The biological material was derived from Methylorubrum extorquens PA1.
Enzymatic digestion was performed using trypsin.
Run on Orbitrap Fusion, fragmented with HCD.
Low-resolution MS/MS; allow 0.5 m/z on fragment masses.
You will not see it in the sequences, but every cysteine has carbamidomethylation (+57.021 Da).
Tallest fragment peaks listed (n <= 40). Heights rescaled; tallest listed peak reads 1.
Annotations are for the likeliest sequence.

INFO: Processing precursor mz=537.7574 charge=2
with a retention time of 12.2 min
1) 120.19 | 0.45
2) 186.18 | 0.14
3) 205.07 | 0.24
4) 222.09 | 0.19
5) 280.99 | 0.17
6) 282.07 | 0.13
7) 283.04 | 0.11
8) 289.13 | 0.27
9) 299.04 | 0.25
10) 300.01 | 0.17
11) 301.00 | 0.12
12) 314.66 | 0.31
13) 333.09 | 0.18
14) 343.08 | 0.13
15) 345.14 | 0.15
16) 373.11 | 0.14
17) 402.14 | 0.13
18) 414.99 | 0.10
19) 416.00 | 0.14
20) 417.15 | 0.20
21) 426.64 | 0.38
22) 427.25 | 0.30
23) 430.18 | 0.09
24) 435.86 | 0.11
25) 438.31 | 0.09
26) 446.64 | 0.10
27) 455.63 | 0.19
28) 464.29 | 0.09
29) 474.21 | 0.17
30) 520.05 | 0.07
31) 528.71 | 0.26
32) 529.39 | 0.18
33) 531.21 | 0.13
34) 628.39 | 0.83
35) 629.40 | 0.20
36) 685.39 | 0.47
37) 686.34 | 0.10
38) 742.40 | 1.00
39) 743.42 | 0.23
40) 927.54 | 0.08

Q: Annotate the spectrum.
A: 205.07: b2, 289.13: y3, 314.66: y7^2, 333.09: b3, 343.08: y8^2, 373.11: b4-NH3, 417.15: y4, 430.18: b5-NH3, 435.86: y10^2, 464.29: y11^2, 474.21: y5, 528.71: precursor-H2O^2, 531.21: y6, 628.39: y7, 629.40: y7 M+1, 685.39: y8, 686.34: y8 M+1, 742.40: y9, 743.42: y9 M+1, 927.54: y11

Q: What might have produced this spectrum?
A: FGQGGPGGQGGR (99%)

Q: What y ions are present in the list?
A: y3, y4, y5, y6, y7, y8, y9, y10 and y11.

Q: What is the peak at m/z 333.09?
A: At m/z 333.09 the ion is b3, which denotes the first 3 residues (FGQ), charge 1+.

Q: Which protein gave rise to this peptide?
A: Probable periplasmic serine endoprotease DegP-like (degP, A0A1P8QMN7), residues 103 to 114; the same sequence is also encoded elsewhere (other genes: 1).